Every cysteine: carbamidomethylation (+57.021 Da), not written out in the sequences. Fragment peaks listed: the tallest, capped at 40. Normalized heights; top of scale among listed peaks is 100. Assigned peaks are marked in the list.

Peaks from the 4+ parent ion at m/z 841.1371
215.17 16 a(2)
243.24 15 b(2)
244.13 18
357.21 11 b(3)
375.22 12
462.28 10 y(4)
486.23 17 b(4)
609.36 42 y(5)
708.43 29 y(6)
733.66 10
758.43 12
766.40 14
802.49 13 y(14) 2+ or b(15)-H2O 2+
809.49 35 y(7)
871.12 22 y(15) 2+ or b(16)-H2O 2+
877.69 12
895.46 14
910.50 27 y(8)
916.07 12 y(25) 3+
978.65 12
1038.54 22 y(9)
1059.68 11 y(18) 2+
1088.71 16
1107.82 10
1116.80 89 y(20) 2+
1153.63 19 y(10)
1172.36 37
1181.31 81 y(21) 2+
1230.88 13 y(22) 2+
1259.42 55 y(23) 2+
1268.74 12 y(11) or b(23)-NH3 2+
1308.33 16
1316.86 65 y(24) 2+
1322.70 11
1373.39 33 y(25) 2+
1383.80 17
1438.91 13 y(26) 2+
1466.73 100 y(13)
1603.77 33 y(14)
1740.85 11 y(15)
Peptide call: IENEMLDGVEGGYTIHHPTDDQTTVFEASR (confidence 99%)
Formula: C143H217N39O53S
Bonds covered: 20 of 29
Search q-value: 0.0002
Stretches of unproven order: I1-E2, Y13-I15, P18-D20, E27-R30

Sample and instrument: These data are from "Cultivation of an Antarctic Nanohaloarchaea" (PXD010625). Conditions of this sample: run type: fraction series; organism: Candidatus Nanohaloarchaeum antarcticus with Halorubrum lacusprofundi (enrichment co-culture); material: cells (whole cell protein extract); extract: SDS-PAGE gel slice, in-gel trypsin digest; fraction: gel slice 95-175 kDa. Digested with trypsin. Source instrument: Orbitrap Fusion Lumos. Expect fragment mass errors of up to 0.5 m/z.